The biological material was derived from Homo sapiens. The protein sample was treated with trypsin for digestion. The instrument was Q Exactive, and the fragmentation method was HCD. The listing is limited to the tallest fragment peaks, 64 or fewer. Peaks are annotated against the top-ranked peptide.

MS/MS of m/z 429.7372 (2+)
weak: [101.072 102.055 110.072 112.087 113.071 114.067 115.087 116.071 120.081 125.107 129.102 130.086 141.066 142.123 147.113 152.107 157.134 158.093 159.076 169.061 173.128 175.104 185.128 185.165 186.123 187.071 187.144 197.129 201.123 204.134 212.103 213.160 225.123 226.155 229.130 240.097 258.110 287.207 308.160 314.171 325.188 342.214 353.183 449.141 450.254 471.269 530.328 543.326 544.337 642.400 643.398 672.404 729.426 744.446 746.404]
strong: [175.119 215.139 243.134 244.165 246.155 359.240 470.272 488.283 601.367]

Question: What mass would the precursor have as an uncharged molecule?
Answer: Neutral mass = 2 × (m/z − 1.00728) = 857.460 Da.

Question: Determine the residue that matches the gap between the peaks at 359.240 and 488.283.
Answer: The interval measures 129.043 and matches glutamate (E), residue mass 129.043.

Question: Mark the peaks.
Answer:
175.12 → y1 +R
246.16 → y2 +A
359.24 → y3 +L
488.28 → y4 +E
729.43 → y6 +LQ
243.13 → b2 +EL
158.09 → y1-NH3
229.13 → y2-NH3
342.21 → y3-NH3
470.27 → y4-H2O
225.12 → b2-H2O
353.18 → b3-H2O
102.06 → a1
215.14 → a2
157.13 → LA-CO internal
185.13 → LA internal
240.10 → QE-H2O internal
258.11 → QE internal
314.17 → ELA internal
101.07 → imm Q
112.09 → imm R-NH3

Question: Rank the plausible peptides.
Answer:
  ELQELAR [98%]